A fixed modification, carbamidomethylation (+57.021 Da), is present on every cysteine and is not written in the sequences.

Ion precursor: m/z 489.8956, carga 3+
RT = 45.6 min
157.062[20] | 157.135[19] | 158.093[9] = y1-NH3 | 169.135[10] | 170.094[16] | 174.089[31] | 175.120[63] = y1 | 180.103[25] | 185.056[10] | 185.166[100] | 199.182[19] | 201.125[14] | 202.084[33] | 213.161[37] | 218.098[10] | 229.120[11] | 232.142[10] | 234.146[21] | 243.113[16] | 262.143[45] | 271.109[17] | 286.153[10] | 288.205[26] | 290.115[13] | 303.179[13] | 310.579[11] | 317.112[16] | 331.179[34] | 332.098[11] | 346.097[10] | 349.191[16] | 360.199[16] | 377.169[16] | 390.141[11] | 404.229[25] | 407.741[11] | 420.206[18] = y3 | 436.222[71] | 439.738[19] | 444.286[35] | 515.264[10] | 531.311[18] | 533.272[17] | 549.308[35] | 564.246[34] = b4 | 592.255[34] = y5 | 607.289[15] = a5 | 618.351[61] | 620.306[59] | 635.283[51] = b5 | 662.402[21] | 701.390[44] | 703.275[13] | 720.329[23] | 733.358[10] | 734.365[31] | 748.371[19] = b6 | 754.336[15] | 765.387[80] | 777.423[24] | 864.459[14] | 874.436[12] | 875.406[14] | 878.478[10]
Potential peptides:
1) RDYEALQGDMNR: very high
Modifications: none
Molecular formula: C59H94N20O22S
Theoretical neutral mass: 1466.6572 Da
Precursor error: +5.3 ppm
Cleavages seen: 6 of 11
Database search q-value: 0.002
Neutral mass: 1466.665 Da
Residues the ladder does not order: R1-E4, G8-D9, M10-N11

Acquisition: Taxonomy: Bombyx mori. Recorded for this sample: material: whole animal; time: egg, freshly laid (white); stage: egg. Peptides were generated by digestion with trypsin. Setup: Orbitrap Exploris 480, HCD.